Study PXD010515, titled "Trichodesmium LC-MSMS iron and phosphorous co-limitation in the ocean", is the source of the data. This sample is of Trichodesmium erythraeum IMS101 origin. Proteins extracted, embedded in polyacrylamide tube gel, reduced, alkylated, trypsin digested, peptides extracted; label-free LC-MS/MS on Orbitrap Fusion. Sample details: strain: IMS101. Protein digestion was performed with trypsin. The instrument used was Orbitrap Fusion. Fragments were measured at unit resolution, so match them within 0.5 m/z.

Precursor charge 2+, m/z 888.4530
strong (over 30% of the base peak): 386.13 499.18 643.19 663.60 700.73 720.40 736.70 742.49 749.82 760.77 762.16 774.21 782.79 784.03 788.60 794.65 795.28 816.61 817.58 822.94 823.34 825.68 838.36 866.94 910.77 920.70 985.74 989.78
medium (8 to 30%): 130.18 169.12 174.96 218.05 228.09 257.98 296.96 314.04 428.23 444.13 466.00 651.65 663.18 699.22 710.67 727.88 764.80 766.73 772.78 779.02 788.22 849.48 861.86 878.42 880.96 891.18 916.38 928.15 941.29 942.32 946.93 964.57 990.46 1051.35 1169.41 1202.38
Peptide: QGQEPVM[Oxidation]IQSYLPAAK
Assignment confidence: 90%
Modified residues: oxidation on M7
Elemental formula: C78H126N20O25S
Calculated monoisotopic mass: 1774.8924 Da
Mass error: -0.5 ppm
Backbone bonds with an ion: 5 of 15
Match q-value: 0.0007
Protein match: Glutathione synthetase (gshB, Q10X16)
Position in protein: 198-213
Neutral mass: 1774.891 Da
Explained peaks:
mz,ion
169.12,b2-NH3+
218.05,y2+
296.96,b3-NH3+
314.04,b3+
386.13,y4+
499.18,y5+
990.46,y9+